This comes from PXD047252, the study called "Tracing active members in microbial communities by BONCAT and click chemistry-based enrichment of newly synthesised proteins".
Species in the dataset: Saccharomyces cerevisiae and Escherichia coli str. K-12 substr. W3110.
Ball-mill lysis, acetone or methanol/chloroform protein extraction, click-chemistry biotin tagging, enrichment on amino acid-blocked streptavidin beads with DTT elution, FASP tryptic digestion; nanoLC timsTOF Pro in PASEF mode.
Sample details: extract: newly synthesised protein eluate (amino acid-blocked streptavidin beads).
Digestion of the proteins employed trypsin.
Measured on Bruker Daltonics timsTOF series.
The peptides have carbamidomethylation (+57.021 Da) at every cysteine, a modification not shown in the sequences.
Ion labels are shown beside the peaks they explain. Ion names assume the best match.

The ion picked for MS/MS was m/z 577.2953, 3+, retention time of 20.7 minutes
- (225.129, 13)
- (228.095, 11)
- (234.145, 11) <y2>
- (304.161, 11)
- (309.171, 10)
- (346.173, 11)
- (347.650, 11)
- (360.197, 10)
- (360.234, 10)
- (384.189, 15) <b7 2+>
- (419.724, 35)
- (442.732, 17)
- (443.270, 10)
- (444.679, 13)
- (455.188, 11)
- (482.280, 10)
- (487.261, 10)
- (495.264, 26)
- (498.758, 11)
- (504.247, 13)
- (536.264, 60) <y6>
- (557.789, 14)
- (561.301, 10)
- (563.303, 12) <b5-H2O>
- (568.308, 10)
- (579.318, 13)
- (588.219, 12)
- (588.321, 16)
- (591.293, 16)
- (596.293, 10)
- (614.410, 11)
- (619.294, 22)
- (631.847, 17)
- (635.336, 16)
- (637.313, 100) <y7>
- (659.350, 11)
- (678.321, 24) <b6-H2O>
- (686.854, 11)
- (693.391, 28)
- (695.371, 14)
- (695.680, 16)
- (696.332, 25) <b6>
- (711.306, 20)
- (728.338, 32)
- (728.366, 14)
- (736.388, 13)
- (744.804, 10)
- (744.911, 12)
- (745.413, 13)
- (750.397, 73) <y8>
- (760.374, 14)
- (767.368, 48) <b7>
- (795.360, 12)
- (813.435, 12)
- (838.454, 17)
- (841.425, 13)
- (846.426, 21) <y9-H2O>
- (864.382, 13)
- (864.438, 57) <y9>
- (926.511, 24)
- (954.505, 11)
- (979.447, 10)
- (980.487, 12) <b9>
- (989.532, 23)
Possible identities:
* HDKLSDAVNLTGGTSSK 0.90
Modified residues: none
Monoisotopic mass: 1728.8642 Da
Mass error: -0.1 ppm
Share of listed intensity explained: 38%
Backbone bonds with an ion: 7 of 16
From protein: Colicin I receptor (cirA, P17315)
Position in protein: 340-356
Taxon: Escherichia coli
Order not shown by the fragments: H1-D6, G12-S15, S16-K17